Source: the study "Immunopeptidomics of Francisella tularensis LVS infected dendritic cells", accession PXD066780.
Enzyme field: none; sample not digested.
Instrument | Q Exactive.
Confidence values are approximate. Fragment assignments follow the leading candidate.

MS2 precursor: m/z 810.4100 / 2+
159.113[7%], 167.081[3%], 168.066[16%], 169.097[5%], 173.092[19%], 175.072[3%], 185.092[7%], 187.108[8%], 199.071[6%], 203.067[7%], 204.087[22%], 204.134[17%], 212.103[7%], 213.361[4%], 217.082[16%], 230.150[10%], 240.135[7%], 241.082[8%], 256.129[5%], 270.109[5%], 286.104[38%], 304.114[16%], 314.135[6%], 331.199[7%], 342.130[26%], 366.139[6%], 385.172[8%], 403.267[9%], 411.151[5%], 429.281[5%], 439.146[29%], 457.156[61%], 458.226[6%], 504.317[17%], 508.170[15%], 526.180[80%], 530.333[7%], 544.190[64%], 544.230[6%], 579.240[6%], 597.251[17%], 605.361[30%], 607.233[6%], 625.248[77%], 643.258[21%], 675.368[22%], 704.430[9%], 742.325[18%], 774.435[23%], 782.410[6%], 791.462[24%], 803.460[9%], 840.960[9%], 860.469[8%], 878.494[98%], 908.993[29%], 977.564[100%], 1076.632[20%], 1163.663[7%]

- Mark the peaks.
  175.072 → internal SS
187.108 → y2-NH3+
199.071 → internal TD-H2O
203.067 → internal DS
204.134 → y2+
217.082 → internal TD
230.150 → internal TK
241.082 → b2+
286.104 → internal TDS-H2O
304.114 → internal TDS
314.135 → a3+
331.199 → internal TTK
342.130 → b3+
403.267 → y4+
429.281 → internal TKAK
439.146 → b4-H2O+
457.156 → b4+
504.317 → y5+
526.180 → b5-H2O+
544.190 → b5+
605.361 → y6+
625.248 → b6-H2O+
643.258 → b6+
704.430 → y7+
742.325 → b7+
774.435 → y8-NH3+
791.462 → y8+
878.494 → y9+
977.564 → y10+
1076.632 → y11+
1163.663 → y12+

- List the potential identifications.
  [Gln->pyro-Glu]-QETDSVVSSVTTKAKG
Confidence: 99%

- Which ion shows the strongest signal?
  The m/z 977.564 peak is y10+, meaning the last 10 residues (VSSVTTKAKG), charge 1+.

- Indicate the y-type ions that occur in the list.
  y2, y4, y5, y6, y7, y8, y9, y10, y11 and y12.

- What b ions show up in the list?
  b2, b3, b4, b5, b6 and b7.